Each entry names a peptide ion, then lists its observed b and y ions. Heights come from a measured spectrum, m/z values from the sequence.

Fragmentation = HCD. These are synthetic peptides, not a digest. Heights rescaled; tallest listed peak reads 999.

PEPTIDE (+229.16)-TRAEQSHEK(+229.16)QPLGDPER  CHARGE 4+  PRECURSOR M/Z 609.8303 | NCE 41
moz=175.119 rel=410 assignment=y_1
moz=244.163 rel=20 assignment=b_2++
moz=287.135 rel=20 assignment=y_5++
moz=304.162 rel=10 assignment=y_2
moz=344.203 rel=60 assignment=b_4++
moz=401.214 rel=999 assignment=y_3
moz=408.232 rel=20 assignment=b_5++
moz=451.748 rel=30 assignment=b_6++
moz=487.319 rel=20 assignment=b_2
moz=509.288 rel=80 assignment=b_9+++
moz=520.278 rel=80 assignment=b_7++
moz=551.974 rel=200 assignment=b_10+++
moz=573.263 rel=40 assignment=y_5
moz=584.325 rel=40 assignment=b_11+++
moz=584.799 rel=90 assignment=b_8++
moz=622.020 rel=40 assignment=b_12+++
moz=634.862 rel=20 assignment=y_9++
moz=641.027 rel=20 assignment=b_13+++
moz=679.369 rel=350 assignment=b_14+++
moz=686.347 rel=40 assignment=y_6
moz=687.399 rel=30 assignment=b_4
moz=699.383 rel=30 assignment=y_10++
moz=754.734 rel=20 assignment=b_16+++
moz=763.428 rel=30 assignment=b_9++
moz=783.400 rel=130 assignment=y_7
moz=815.457 rel=20 assignment=b_5
moz=827.457 rel=30 assignment=b_10++
moz=939.979 rel=80 assignment=y_14++
moz=1039.548 rel=30 assignment=b_7
moz=1168.591 rel=20 assignment=b_8

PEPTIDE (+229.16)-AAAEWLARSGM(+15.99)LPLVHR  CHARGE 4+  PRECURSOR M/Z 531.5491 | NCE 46
moz=156.593 rel=30 assignment=y_2++
moz=175.119 rel=779 assignment=y_1
moz=301.207 rel=260 assignment=b_1
moz=311.195 rel=60 assignment=y_5++
moz=312.178 rel=300 assignment=y_2
moz=372.244 rel=490 assignment=b_2
moz=411.246 rel=579 assignment=y_3
moz=443.282 rel=619 assignment=b_3
moz=524.330 rel=480 assignment=y_4
moz=549.817 rel=100 assignment=b_8++
moz=572.324 rel=999 assignment=b_4
moz=593.333 rel=90 assignment=b_9++
moz=621.383 rel=779 assignment=y_5
moz=621.843 rel=649 assignment=b_10++
moz=695.361 rel=270 assignment=b_11++
moz=734.467 rel=30 assignment=y_6
moz=758.403 rel=240 assignment=b_5
moz=871.488 rel=80 assignment=b_6
moz=942.525 rel=50 assignment=b_7

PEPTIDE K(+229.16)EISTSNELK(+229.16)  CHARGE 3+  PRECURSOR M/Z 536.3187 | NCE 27
moz=344.216 rel=118 assignment=b_4++
moz=376.276 rel=999 assignment=y_1
moz=487.308 rel=411 assignment=b_2
moz=489.360 rel=940 assignment=y_2
moz=495.277 rel=59 assignment=b_7++
moz=559.798 rel=470 assignment=b_8++
moz=600.392 rel=470 assignment=b_3
moz=618.402 rel=294 assignment=y_3
moz=687.424 rel=235 assignment=b_4
moz=732.445 rel=294 assignment=y_4
moz=788.472 rel=176 assignment=b_5
moz=819.477 rel=118 assignment=y_5
moz=875.504 rel=118 assignment=b_6

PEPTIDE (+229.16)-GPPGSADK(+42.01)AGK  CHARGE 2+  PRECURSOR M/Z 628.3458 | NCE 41
moz=147.113 rel=290 assignment=y_1
moz=204.134 rel=729 assignment=y_2
moz=275.171 rel=390 assignment=y_3
moz=287.192 rel=400 assignment=b_1
moz=384.244 rel=180 assignment=b_2
moz=445.277 rel=240 assignment=y_4
moz=538.319 rel=140 assignment=b_4
moz=560.304 rel=80 assignment=y_5
moz=625.351 rel=290 assignment=b_5
moz=696.388 rel=240 assignment=b_6
moz=811.415 rel=999 assignment=b_7
moz=872.447 rel=100 assignment=y_9
moz=969.500 rel=120 assignment=y_10
moz=981.520 rel=240 assignment=b_8
moz=1052.557 rel=90 assignment=b_9

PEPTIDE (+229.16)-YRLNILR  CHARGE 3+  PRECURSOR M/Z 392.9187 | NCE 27
moz=175.119 rel=959 assignment=y_1
moz=201.147 rel=30 assignment=y_3++
moz=275.171 rel=509 assignment=b_2++
moz=288.203 rel=619 assignment=y_2
moz=314.711 rel=40 assignment=y_5++
moz=331.713 rel=40 assignment=b_3++
moz=388.734 rel=539 assignment=b_4++
moz=401.287 rel=519 assignment=y_3
moz=445.276 rel=849 assignment=b_5++
moz=501.819 rel=999 assignment=b_6++
moz=515.330 rel=519 assignment=y_4
moz=628.414 rel=220 assignment=y_5
moz=889.546 rel=30 assignment=b_5

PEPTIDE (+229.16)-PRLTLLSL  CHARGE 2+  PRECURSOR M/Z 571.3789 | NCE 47
moz=132.102 rel=950 assignment=y_1
moz=219.134 rel=902 assignment=y_2
moz=327.223 rel=451 assignment=b_1
moz=349.232 rel=999 assignment=b_4++
moz=405.774 rel=564 assignment=b_5++
moz=462.316 rel=193 assignment=b_6++
moz=483.324 rel=290 assignment=b_2
moz=505.832 rel=97 assignment=b_7++
moz=596.408 rel=81 assignment=b_3
moz=697.456 rel=725 assignment=b_4
moz=810.540 rel=660 assignment=b_5
moz=923.624 rel=97 assignment=b_6

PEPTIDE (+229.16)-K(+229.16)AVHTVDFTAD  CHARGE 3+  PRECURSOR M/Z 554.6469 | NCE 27
moz=134.045 rel=179 assignment=y_1
moz=205.082 rel=410 assignment=y_2
moz=306.130 rel=77 assignment=y_3
moz=447.800 rel=205 assignment=b_4++
moz=498.324 rel=282 assignment=b_5++
moz=547.858 rel=384 assignment=b_6++
moz=605.371 rel=999 assignment=b_7++
moz=678.906 rel=563 assignment=b_8++
moz=729.429 rel=410 assignment=b_9++
moz=764.948 rel=51 assignment=b_10++

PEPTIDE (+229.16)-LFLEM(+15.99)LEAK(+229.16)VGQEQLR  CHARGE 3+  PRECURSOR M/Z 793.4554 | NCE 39
moz=175.119 rel=789 assignment=y_1
moz=288.203 rel=110 assignment=y_2
moz=343.254 rel=999 assignment=b_1
moz=416.262 rel=370 assignment=y_3
moz=490.323 rel=729 assignment=b_2
moz=545.304 rel=80 assignment=y_4
moz=593.859 rel=170 assignment=y_8++
moz=603.407 rel=470 assignment=b_3
moz=629.377 rel=769 assignment=y_9++
moz=673.363 rel=80 assignment=y_5
moz=693.899 rel=250 assignment=y_10++
moz=730.384 rel=480 assignment=y_6
moz=732.449 rel=619 assignment=b_4
moz=750.441 rel=220 assignment=y_11++
moz=775.457 rel=190 assignment=b_9++
moz=823.958 rel=40 assignment=y_12++
moz=824.991 rel=100 assignment=b_10++
moz=829.453 rel=330 assignment=y_7
moz=853.502 rel=40 assignment=b_11++
moz=879.485 rel=100 assignment=b_5
moz=888.480 rel=30 assignment=y_13++
moz=917.531 rel=50 assignment=b_12++
moz=945.022 rel=40 assignment=y_14++
moz=982.052 rel=40 assignment=b_13++
moz=1018.556 rel=70 assignment=y_15++
moz=1046.082 rel=50 assignment=b_14++
moz=1102.624 rel=50 assignment=b_15++
moz=1121.611 rel=40 assignment=b_7
moz=1186.711 rel=70 assignment=y_8
moz=1257.748 rel=60 assignment=y_9
moz=1386.790 rel=70 assignment=y_10

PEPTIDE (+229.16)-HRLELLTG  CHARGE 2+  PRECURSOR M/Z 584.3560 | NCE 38
moz=177.087 rel=460 assignment=y_2
moz=290.171 rel=50 assignment=y_3
moz=367.229 rel=60 assignment=b_1
moz=383.232 rel=999 assignment=b_4++
moz=439.774 rel=789 assignment=b_5++
moz=496.316 rel=799 assignment=b_6++
moz=523.330 rel=50 assignment=b_2
moz=546.840 rel=320 assignment=b_7++
moz=765.457 rel=210 assignment=b_4
moz=801.483 rel=80 assignment=y_7
moz=878.541 rel=240 assignment=b_5
moz=991.625 rel=130 assignment=b_6

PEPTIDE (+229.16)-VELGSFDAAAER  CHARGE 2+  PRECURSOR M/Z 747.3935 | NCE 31
moz=175.119 rel=390 assignment=y_1
moz=329.239 rel=350 assignment=b_1
moz=458.281 rel=460 assignment=b_2
moz=517.273 rel=999 assignment=y_5
moz=571.365 rel=290 assignment=b_3
moz=628.387 rel=70 assignment=b_4
moz=715.419 rel=340 assignment=b_5
moz=862.487 rel=50 assignment=b_6
moz=923.422 rel=220 assignment=y_9
moz=977.514 rel=659 assignment=b_7
moz=1036.506 rel=200 assignment=y_10
moz=1048.551 rel=100 assignment=b_8
moz=1165.548 rel=280 assignment=y_11
moz=1190.625 rel=80 assignment=b_10
moz=1319.668 rel=150 assignment=b_11

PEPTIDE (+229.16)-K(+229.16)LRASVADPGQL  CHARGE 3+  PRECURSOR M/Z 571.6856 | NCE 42
moz=132.102 rel=70 assignment=y_1
moz=260.160 rel=20 assignment=y_2
moz=414.235 rel=20 assignment=y_4
moz=428.810 rel=30 assignment=b_3++
moz=464.329 rel=10 assignment=b_4++
moz=507.845 rel=50 assignment=b_5++
moz=557.379 rel=90 assignment=b_6++
moz=587.428 rel=10 assignment=b_1
moz=592.898 rel=110 assignment=b_7++
moz=650.411 rel=999 assignment=b_8++
moz=698.937 rel=40 assignment=b_9++
moz=727.448 rel=60 assignment=b_10++
moz=1299.815 rel=20 assignment=b_8

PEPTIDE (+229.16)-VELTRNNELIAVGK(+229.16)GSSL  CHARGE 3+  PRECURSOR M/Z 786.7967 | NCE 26
moz=593.325 rel=500 assignment=b_8++
moz=706.409 rel=999 assignment=b_10++
moz=741.927 rel=999 assignment=b_11++
moz=791.462 rel=999 assignment=b_12++